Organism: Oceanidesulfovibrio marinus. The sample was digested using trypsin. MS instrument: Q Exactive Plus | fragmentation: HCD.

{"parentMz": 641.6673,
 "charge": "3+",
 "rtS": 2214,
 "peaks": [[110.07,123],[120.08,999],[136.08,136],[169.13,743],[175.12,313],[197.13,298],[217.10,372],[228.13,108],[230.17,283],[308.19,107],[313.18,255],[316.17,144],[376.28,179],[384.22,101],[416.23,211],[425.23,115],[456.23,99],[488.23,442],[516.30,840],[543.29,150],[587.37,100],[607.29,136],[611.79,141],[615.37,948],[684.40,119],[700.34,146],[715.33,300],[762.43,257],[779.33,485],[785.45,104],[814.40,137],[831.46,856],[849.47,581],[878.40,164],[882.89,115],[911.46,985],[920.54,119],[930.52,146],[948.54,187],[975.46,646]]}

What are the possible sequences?
[TMT6plex]-TGQVFSVPVGDEVM[Oxidation]GR
How sure: confident, 99%

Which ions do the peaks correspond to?
120.08: Imm-F | 169.13: int. VP-CO | 175.12: y1 | 197.13: int. VP | 228.13: int. QV | 230.17: tag ion | 456.23: y9-CH4SO 2+ | 488.23: y9 2+ | 516.30: b3 | 543.29: y5-CH4SO | 587.37: a4 | 607.29: y5 | 615.37: b4 | 715.33: y7-CH4SO | 762.43: b5 | 779.33: y7 | 814.40: y8-CH4SO | 831.46: b6-H2O | 849.47: b6 | 878.40: y8 | 911.46: y9-CH4SO | 920.54: a7 | 930.52: b7-H2O | 948.54: b7 | 975.46: y9

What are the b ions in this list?
b3, b4, b5, b6 and b7.

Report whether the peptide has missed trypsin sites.
There are none.